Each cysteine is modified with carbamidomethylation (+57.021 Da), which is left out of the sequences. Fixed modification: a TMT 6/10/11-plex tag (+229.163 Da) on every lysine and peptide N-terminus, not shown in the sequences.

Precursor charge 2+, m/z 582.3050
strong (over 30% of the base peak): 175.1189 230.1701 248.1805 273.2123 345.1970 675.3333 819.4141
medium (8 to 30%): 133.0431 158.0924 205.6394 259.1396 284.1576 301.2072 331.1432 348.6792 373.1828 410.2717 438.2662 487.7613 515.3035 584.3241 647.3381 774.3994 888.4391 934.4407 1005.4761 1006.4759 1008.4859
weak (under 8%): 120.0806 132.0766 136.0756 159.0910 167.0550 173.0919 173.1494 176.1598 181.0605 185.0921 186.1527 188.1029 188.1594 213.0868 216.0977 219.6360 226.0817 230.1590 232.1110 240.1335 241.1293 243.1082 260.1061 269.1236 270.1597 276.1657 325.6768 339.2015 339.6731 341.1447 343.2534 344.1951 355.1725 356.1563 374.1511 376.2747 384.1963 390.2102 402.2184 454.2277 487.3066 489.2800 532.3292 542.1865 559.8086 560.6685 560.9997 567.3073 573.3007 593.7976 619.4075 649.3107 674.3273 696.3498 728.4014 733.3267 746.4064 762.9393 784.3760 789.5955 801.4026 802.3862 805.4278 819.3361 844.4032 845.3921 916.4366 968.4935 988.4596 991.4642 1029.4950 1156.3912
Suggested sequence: N[Deamidated]GLCVNTR
P(correct): 0.99
Modified residues: deamidation on N1
Precursor error: -1.1 ppm
Share of listed intensity explained: 56%
Precursor neutral mass: 1162.595 Da
Stretches of unproven order: none
Annotation: 133.0431 [immonium C(cam)]; 158.0924 [y_1-NH3+]; 175.1189 [y_1+]; 188.1029 [int. NT-CO]; 216.0977 [int. NT]; 230.1701 [cleaved tag]; 232.1110 [int. CV-CO]; 259.1396 [y_2-NH3+]; 260.1061 [int. CV]; 276.1657 [y_2+]; 331.1432 [int. GLC]; 345.1970 [b_1+]; 373.1828 [y_3-NH3+]; 374.1511 [int. CVN]; 390.2102 [y_3+]; 402.2184 [b_2+]; 487.3066 [a_3+]; 489.2800 [y_4+]; 515.3035 [b_3+]; 573.3007 [parent-H2O++]; 647.3381 [a_4+]; 649.3107 [y_5+]; 675.3333 [b_4+]; 746.4064 [a_5+]; 774.3994 [b_5+]; 801.4026 [y_7-H2O+]; 802.3862 [y_7-NH3+]; 819.4141 [y_7+]; 888.4391 [b_6+]

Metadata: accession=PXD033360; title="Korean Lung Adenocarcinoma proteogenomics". This sample is of Homo sapiens origin. Digested with trypsin. Instrument: Q Exactive, HCD.